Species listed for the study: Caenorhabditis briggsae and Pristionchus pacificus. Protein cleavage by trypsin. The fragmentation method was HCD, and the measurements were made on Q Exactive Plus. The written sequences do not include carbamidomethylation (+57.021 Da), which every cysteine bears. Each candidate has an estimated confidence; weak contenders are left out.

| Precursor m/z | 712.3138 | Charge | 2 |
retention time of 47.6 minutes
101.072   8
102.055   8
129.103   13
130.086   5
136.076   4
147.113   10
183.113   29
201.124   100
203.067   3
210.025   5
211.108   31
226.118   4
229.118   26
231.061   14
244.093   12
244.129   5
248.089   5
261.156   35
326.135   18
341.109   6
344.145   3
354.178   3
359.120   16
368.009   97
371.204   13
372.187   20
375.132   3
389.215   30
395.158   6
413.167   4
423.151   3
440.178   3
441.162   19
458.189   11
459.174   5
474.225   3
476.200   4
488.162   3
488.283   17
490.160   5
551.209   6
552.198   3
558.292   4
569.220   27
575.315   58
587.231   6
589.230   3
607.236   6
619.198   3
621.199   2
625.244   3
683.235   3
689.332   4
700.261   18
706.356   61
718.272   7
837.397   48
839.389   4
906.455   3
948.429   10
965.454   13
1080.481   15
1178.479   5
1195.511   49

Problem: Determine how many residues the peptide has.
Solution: 12 amino acid residues.

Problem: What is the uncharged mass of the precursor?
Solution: 1422.613 Da, calculated as (m/z − 1.00728) × 2.

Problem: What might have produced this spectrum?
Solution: EVDDQMMSVQNK (0.99)

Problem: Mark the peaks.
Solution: y1 (147.11), y2 (261.16), y3 (389.22), y4 (488.28), y5 (575.32), y6 (706.36), y7 (837.40), y8 (965.45), y9 (1080.48), y10 (1195.51), b2 (229.12), b3 (344.15), b4 (459.17), b5 (587.23), b6 (718.27), y1-H2O (129.10), y1-NH3 (130.09), y2-NH3 (244.13), y3-H2O (371.20), y3-NH3 (372.19), y5-NH3 (558.29), y6-NH3 (689.33), y8-NH3 (948.43), y8-H2O 2+ (474.23), y10-NH3 (1178.48), b2-H2O (211.11), b3-H2O (326.14), b4-H2O (441.16), b5-H2O (569.22), b6-H2O (700.26), a1 (102.06), a2 (201.12), int. DD-CO (203.07), int. DD (231.06), int. DQ (244.09), int. DDQ (359.12), int. DQM (375.13), int. VDDQ (458.19), int. DDQM (490.16), imm(Q) (101.07)

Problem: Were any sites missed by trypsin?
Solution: No.

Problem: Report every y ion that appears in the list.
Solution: y1, y2, y3, y4, y5, y6, y7, y8, y9 and y10.

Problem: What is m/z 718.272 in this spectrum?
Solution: Peak at m/z 718.272, assigned b6: the first 6 residues (EVDDQM), charge 1+.

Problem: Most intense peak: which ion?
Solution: The signal at m/z 201.124 corresponds to a2, namely the first 2 residues (EV), charge 1+, minus CO.